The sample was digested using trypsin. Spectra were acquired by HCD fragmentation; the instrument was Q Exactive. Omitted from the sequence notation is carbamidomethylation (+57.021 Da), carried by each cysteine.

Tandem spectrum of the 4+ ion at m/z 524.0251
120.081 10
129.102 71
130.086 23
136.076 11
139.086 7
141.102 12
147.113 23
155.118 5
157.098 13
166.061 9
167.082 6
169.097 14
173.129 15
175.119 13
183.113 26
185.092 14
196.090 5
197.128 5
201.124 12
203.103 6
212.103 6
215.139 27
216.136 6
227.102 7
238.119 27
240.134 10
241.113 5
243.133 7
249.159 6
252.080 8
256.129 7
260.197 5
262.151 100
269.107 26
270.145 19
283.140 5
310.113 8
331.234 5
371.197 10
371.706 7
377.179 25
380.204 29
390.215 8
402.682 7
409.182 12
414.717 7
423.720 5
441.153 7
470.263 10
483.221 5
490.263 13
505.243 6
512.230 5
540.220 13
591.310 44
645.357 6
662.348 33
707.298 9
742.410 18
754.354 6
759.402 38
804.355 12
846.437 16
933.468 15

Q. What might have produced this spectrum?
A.
  MHGDVPEKEISKPNAEALK (very high)

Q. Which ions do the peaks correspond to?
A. 129.102 [y1-H2O], 269.107 [b2], 147.113 [y1], 130.086 [y1-NH3], 742.410 [y7], 540.220 [b5], 470.263 [y9-H2O²⁺], 441.153 [b4], 371.706 [y7²⁺], 645.357 [y6], 331.234 [y3], 260.197 [y2], 512.230 [b9²⁺], 241.113 [a2]

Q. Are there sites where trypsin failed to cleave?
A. The enzyme failed to cut after K8, giving a count of 1.

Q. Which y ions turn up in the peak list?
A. y1, y2, y3, y6 and y7.

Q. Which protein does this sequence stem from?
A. Formate--tetrahydrofolate ligase (fhs, Q73RR6), residues 334 to 352.